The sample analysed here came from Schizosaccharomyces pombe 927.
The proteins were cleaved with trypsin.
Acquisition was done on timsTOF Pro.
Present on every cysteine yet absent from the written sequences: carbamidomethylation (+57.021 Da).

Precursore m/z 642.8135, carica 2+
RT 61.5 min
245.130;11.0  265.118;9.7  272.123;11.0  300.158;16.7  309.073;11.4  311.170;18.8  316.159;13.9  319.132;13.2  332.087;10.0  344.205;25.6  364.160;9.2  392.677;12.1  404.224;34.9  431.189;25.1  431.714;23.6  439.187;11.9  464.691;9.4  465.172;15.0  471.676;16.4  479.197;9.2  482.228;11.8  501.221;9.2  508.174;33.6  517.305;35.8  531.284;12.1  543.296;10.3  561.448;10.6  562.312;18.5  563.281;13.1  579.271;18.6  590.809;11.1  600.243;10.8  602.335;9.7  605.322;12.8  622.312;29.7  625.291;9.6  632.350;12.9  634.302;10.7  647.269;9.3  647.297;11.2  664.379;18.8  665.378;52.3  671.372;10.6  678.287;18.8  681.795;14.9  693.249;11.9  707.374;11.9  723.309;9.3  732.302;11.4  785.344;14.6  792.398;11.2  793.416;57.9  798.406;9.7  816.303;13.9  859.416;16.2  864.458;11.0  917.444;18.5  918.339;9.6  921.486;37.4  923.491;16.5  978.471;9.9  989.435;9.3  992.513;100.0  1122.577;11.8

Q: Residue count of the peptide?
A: It has 12 residues.

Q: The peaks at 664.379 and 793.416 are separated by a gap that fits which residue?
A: Between the peaks lies a gap of 129.037, matching glutamate (E), for which the residue mass is 129.043.

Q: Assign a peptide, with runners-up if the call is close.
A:
* YEAGAEFLASAR (0.99)

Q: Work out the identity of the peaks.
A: [(992.513, "y10"), (793.416, "y7"), (921.486, "y9"), (517.305, "y5"), (404.224, "y4"), (664.379, "y6"), (316.159, "y3-17"), (864.458, "y8"), (634.302, "precursor-17^2"), (265.118, "a2")]

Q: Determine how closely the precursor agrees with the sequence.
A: The computed m/z is 642.8146; the error is therefore -1.7 ppm.

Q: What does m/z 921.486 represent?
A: The ion at m/z 921.486 is y9, corresponding to the last 9 residues (GAEFLASAR), charge 1+.

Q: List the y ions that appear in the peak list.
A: y4, y5, y6, y7, y8, y9 and y10.

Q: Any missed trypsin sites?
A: It has none.